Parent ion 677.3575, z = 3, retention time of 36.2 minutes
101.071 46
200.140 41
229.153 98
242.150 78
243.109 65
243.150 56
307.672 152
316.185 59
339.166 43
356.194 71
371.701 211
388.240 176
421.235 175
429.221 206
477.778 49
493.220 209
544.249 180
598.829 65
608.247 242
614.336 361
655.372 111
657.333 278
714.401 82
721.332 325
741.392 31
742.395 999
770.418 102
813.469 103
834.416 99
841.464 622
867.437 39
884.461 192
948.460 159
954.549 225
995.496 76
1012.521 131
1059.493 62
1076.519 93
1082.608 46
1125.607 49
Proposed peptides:
1) [+229.1629]-ASPEQVLQNLLDGNM[+15.9949]R	0.99
Formula: C82[13C]4H145N24[15N]O29S; Precursor error: +2.0 ppm; Explained intensity: 81%; Cleavages seen: 10 of 15; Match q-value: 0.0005; Species: Chlamydomonas reinhardtii; Order taken from the database: A1-S2, P3-E4, G13-R16
Fragment assignments: immonium Q at 101.071; internal-LQ at 242.150; internal-QN at 243.109; internal-LQN at 356.194; b2+ at 388.240; y4-CH4SO+ at 429.221; y4+ at 493.220; y5-CH4SO+ at 544.249; y5+ at 608.247; b4+ at 614.336; y6-CH4SO+ at 657.333; a5+ at 714.401; y6+ at 721.332; b5+ at 742.395; y7-CH4SO+ at 770.418; a6+ at 813.469; y7+ at 834.416; b6+ at 841.464; y8-CH4SO+ at 884.461; y8+ at 948.460; b7+ at 954.549; y9-CH4SO+ at 1012.521; y9-NH3+ at 1059.493; y9+ at 1076.519; b8+ at 1082.608; y10-CH4SO+ at 1125.607

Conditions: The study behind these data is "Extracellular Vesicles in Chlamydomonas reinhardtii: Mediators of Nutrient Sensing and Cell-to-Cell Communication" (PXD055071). Material from Chlamydomonas reinhardtii was analysed. Sample conditions: material: extracellular vesicles from culture medium. Enzyme: trypsin. Instrument: Orbitrap Fusion (fragmentation by HCD).